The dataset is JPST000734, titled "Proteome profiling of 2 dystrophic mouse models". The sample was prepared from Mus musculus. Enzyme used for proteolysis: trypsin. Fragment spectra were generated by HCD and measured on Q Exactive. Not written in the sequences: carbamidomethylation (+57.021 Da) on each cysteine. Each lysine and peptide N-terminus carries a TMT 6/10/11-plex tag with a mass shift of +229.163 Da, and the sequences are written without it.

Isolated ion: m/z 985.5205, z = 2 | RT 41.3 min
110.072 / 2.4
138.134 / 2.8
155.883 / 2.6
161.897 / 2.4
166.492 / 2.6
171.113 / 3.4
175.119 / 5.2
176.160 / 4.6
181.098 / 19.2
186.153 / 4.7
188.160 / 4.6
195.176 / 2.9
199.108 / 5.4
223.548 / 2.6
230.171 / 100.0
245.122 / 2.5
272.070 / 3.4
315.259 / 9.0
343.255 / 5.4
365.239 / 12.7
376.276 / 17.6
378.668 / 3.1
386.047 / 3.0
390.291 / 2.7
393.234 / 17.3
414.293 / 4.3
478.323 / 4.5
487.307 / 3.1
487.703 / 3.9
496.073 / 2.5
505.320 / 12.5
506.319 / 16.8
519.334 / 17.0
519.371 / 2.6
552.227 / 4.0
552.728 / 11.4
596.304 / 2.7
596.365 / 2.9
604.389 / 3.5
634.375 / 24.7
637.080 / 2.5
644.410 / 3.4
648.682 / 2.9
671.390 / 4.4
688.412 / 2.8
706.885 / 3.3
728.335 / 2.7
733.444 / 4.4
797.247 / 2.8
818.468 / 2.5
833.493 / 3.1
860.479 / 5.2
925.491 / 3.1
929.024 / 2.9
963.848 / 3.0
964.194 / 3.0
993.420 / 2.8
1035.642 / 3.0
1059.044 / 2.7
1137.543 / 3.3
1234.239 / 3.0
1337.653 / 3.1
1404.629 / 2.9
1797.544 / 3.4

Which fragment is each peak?
  230.171 tag ion
  634.375 b3
  376.276 y1
  393.234 b1
  506.319 b2
  365.239 a1
  505.320 y2
  478.323 a2
  733.444 b4
  604.389 y3
  1137.543 b7
  833.493 y5
  487.307 y2-H2O

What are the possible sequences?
{"YLQVECDTQVEK": "almost certain"}

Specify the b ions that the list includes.
b1, b2, b3, b4 and b7.

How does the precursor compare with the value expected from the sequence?
Using the theoretical m/z of 985.5189, one obtains an error of +1.6 ppm.

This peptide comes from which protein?
Conserved oligomeric Golgi complex subunit 4 (Cog4, Q8R1U1), residues 305 to 316.

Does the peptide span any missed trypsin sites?
It has none.